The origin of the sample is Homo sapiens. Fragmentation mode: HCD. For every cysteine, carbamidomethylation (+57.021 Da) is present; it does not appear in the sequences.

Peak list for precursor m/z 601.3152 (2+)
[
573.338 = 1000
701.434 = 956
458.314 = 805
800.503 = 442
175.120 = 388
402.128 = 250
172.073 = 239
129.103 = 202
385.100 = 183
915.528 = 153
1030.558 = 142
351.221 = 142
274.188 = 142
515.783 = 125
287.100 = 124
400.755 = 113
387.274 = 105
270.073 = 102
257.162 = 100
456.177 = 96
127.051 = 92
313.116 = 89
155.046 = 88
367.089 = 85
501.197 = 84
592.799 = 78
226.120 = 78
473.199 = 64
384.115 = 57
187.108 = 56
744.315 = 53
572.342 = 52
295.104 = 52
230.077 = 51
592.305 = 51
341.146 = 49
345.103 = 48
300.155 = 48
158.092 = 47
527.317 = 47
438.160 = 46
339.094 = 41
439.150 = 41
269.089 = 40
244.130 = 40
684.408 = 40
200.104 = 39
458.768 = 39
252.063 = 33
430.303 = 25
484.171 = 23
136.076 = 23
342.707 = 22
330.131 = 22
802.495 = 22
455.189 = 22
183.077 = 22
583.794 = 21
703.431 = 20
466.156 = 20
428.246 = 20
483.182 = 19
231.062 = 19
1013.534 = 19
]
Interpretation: GNDDVKDAIVR
Estimated confidence: high, 99%
Runners-up: none in contention
Modifications: none
Chemical formula: C49H84N16O19
Calculated monoisotopic mass: 1200.6099 Da
Error: +5.0 ppm
Taxon: Homo sapiens
Observed mass: 1200.616 Da
Ions assigned:
| m/z | ion |
|---|---|
| 175.120 | y1 |
| 274.188 | y2 |
| 387.274 | y3 |
| 458.314 | y4 |
| 573.338 | y5 |
| 701.434 | y6 |
| 351.221 | y6++ |
| 800.503 | y7 |
| 400.755 | y7++ |
| 915.528 | y8 |
| 1030.558 | y9 |
| 515.783 | y9++ |
| 172.073 | b2 |
| 287.100 | b3 |
| 402.128 | b4 |
| 501.197 | b5 |
| 744.315 | b7 |
| 158.092 | y1-NH3 |
| 257.162 | y2-NH3 |
| 684.408 | y6-NH3 |
| 342.707 | y6-NH3++ |
| 1013.534 | y9-NH3 |
| 155.046 | b2-NH3 |
| 269.089 | b3-H2O |
| 270.073 | b3-NH3 |
| 384.115 | b4-H2O |
| 385.100 | b4-NH3 |
| 483.182 | b5-H2O |
| 484.171 | b5-NH3 |
| 473.199 | a5 |
| 592.305 | precursor-H2O++ |
| 592.799 | precursor-NH3++ |
| 230.077 | int(ND) |
| 231.062 | int(DD) |
| 244.130 | int(KD) |
| 300.155 | int(DAI) |
| 330.131 | int(DDV) |
| 345.103 | int(NDD) |